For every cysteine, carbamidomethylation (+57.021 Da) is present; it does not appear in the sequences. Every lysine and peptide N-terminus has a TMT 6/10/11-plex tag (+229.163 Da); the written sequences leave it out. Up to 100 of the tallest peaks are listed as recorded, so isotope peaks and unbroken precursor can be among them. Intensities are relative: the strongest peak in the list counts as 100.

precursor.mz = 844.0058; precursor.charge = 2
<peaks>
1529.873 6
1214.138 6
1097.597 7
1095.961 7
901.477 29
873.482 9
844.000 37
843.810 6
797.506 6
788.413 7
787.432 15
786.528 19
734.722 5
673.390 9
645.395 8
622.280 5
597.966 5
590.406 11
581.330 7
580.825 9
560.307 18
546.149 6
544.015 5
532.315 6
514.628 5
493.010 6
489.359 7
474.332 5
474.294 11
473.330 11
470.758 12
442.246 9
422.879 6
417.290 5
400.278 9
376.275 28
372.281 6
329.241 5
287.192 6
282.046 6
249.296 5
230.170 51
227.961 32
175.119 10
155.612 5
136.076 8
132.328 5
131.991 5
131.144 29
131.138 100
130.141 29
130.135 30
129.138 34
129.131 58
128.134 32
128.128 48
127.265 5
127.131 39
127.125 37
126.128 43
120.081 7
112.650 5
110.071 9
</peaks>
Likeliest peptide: GLCLNNPVTLK [confident]
Calculated mass: 1685.9904 Da
Mass error: +3.9 ppm
Bonds covered: 9 of 10
Organism: Drosophila melanogaster
Observed mass: 1685.997 Da
Order not fixed by the main ion series: P7-V8
Marked peaks:
tag reporter 126.128
tag reporter 127.125
tag reporter 127.131
tag reporter 128.128
tag reporter 128.134
tag reporter 129.131
tag reporter 129.138
tag reporter 130.135
tag reporter 130.141
tag reporter 131.138
tag reporter 131.144
whole tag 230.170
b1 287.192
a2 372.281
y1 376.275
b2 400.278
y2 489.359
a3 532.315
b3 560.307
y3 590.406
a4 645.395
b4 673.390
y5 786.528
b5 787.432
precursor++ 844.000
a6 873.482
b6 901.477
b8 1097.597

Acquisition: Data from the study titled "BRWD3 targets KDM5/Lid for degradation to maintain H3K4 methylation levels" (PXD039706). Organism of origin: Drosophila melanogaster. Digestion protease: trypsin. Fragmentation by HCD; spectra measured on Orbitrap Fusion.